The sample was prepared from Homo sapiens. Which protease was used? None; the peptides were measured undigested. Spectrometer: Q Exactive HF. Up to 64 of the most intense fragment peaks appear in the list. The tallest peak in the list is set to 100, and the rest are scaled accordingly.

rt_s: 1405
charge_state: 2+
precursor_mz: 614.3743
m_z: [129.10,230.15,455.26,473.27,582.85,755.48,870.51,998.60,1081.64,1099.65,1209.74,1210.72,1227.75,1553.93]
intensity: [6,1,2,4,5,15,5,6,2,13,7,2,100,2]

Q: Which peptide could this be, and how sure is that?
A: KTKDPIIREK
Assignment confidence: confident
Alternative assignments: nothing close

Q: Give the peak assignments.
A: y6 755.48, y7 870.51, y8 998.60, y9 1099.65, b2 230.15, b4 473.27, b9 1081.64, y1-18 129.10, b4-18 455.26, parent 1227.75